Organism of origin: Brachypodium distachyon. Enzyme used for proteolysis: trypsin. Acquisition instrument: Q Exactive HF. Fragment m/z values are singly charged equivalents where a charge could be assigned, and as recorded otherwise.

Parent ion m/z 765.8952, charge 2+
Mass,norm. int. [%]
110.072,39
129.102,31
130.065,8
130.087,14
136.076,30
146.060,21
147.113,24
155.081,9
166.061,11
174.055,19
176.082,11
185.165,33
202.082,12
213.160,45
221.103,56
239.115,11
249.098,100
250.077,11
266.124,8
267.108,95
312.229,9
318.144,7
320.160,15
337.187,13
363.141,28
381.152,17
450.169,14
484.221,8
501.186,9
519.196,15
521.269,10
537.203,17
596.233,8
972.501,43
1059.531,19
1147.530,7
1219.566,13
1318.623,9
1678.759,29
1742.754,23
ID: IVVC[Carbamidomethyl]SPGVNLDTEK, probability 90%
Monoisotopic mass: 1529.7759 Da
Precursor mass error: -0.1 ppm
Explained intensity: 28%
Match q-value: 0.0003
Source protein: Subtilisin-like protease (BRADI_2g51440v3, A0A0Q3N0I0)
Residues the ladder does not order: I1-V2, P6-E13
Peaks accounted for: y1 (147.113), y9 (972.501), y10 (1059.531), y11 (1219.566), y12 (1318.623), b2 (213.160), b3 (312.229), y1-H2O (129.102), y1-NH3 (130.087), y10-H2O++ (521.269), a2 (185.165)